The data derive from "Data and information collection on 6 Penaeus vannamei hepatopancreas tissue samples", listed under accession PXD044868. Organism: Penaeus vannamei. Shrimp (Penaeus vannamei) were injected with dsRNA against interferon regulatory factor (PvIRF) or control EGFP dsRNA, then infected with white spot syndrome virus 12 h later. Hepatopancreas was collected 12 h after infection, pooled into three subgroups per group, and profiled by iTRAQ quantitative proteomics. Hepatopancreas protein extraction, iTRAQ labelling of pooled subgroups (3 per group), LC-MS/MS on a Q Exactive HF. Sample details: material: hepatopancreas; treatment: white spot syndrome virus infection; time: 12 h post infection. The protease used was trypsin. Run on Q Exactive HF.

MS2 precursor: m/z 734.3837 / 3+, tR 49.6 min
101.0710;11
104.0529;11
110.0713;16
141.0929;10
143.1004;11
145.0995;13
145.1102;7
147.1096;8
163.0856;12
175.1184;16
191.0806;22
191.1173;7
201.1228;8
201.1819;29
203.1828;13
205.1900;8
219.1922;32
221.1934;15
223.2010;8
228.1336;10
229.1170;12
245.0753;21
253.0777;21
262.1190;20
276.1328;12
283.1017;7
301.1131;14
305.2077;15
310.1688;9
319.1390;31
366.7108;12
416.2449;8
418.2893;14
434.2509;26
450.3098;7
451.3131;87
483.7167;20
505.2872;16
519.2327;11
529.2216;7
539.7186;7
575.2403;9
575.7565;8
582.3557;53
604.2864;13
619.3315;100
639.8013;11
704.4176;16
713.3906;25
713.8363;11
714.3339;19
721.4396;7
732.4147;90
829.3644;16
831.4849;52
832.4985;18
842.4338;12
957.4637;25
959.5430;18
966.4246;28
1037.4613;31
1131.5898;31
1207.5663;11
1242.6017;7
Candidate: [iTRAQ8plex]-EANIVQGDIDEMMK[iTRAQ8plex] - high
Modified residues: an iTRAQ 8-plex tag on the N-terminus and an iTRAQ 8-plex tag on K14 | Share of listed intensity explained: 51% | Bond coverage: 12 of 13 | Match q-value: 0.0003 | Source protein: Peptidase M24 domain-containing protein (C7M84_016421, A0A423SMZ4) | Taxon: Penaeus vannamei | Observed mass: 2200.129 Da
Peaks accounted for:
101.0710 → imm(Q)
104.0529 → imm(M)
201.1228 → int(DI-CO)
228.1336 → int(NI)
229.1170 → int(DI)
245.0753 → int(DE)
301.1131 → int(QGD)
434.2509 → b1
451.3131 → y1
505.2872 → b2
582.3557 → y2
619.3315 → b3
704.4176 → a4
713.3906 → y3
732.4147 → b4
831.4849 → b5
842.4338 → y4
957.4637 → y5
959.5430 → b6
1131.5898 → b8
1242.6017 → y8